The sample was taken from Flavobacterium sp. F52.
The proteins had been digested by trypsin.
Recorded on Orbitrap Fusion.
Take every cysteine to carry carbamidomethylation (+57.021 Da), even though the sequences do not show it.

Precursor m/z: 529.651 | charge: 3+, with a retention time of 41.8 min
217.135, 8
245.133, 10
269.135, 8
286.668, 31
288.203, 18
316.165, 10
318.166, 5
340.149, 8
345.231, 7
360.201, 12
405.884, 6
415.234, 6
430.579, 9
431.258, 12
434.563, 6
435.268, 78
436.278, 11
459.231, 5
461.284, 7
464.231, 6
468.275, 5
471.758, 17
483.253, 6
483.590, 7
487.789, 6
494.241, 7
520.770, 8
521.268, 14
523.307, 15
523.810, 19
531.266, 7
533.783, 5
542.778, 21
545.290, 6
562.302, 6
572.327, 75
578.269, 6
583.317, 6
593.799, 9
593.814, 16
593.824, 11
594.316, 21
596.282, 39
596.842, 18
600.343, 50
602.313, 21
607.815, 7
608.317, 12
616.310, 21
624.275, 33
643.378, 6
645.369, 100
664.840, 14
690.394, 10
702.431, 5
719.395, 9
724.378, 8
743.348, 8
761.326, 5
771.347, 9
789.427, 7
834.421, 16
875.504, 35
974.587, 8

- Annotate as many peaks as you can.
  y6	600.343
y8 +FK	875.504
y9(2+) +V	487.789
y10(2+) +A	523.307
y11(2+) +F	596.842
y12(2+) +P	645.369
y12(3+)	430.579
y13(3+) +I	468.275
y6-NH3	583.317
internal-PFA	316.165
internal-PFAV	415.234
internal-PFAVF	562.302
internal-PFAVFK	690.394
y10(2+) iso1	523.810

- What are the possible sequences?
  1) LAIPFAVFKPTGLGR - almost certain, 99%